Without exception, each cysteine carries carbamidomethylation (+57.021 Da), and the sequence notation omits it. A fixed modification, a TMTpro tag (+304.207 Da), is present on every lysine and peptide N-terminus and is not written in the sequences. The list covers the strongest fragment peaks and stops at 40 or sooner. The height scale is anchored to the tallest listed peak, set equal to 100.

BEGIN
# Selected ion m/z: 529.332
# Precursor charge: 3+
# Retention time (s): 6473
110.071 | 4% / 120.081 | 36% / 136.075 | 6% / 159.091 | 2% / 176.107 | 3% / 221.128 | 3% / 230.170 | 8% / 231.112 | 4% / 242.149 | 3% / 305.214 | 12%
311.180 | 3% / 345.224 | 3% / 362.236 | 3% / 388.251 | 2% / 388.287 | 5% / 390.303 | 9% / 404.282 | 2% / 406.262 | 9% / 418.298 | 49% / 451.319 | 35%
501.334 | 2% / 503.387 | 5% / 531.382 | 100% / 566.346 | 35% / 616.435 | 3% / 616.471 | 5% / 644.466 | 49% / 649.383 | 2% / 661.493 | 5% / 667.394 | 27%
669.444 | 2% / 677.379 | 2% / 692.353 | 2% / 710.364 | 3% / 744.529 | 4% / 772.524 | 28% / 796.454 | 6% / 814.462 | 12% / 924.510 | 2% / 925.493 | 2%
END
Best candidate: LLLQFTDK, probability 0.99
Residues the ladder does not order: none
Peaks accounted for: 451.319 (y1); 566.346 (y2); 667.394 (y3); 814.462 (y4); 418.298 (b1); 531.382 (b2); 644.466 (b3); 772.524 (b4); 649.383 (y3-H2O); 796.454 (y4-H2O); 924.510 (y5-H2O); 925.493 (y5-NH3); 390.303 (a1); 503.387 (a2); 616.471 (a3); 744.529 (a4); 242.149 (LQ internal); 120.081 (immonium F); 305.214 (tag ion)

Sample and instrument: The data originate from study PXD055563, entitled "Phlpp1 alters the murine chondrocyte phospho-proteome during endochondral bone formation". Sample organism: Mus musculus. Sample details: material: chondrocytes; extract: total protein (unenriched); fraction: 11. Peptides were produced with trypsin as the protease. The experiment used Orbitrap Fusion Lumos as its mass spectrometer.